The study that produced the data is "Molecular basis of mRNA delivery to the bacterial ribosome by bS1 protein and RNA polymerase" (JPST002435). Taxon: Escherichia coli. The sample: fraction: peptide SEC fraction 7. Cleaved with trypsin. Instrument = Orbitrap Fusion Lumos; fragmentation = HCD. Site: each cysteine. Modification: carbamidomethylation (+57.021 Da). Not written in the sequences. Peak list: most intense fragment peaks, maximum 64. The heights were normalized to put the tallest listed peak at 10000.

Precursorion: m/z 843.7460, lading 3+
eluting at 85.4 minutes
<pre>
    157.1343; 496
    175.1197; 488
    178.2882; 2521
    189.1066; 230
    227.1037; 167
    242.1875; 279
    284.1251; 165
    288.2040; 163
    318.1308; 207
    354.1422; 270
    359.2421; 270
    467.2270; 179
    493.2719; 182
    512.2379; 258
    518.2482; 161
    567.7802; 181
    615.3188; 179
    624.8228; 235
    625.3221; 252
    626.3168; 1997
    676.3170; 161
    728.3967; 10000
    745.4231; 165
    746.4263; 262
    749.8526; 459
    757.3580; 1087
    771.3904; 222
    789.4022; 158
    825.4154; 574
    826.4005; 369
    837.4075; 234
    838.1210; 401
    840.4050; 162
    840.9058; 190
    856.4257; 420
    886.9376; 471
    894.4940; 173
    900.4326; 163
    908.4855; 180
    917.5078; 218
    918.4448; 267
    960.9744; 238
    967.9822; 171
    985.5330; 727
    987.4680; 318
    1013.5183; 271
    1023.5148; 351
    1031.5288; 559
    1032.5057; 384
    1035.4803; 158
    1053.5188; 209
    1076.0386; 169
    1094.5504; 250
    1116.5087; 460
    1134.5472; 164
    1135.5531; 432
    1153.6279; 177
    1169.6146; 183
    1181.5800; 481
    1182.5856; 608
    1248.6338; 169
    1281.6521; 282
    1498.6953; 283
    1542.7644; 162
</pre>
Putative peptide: TTDVTGTIELPEGVEMVMPGDN(-17.03)IK [0.35] / something else [0.65]
Neutral mass: 2528.216 Da
Peak identities:
626.32	y6
757.36	y7
1031.53	b10
1116.51	y10
749.85	y14^2+
856.43	y8
987.47	y9
1498.70	y14
242.19	y2-H2O
1013.52	b10-H2O
918.44	b9
512.24	y5-NH3
771.39	b8-H2O
318.13	b3
284.13	internal-PEG
900.43	b9-H2O
1542.76	b15
676.32	b7
518.25	b5
789.40	b8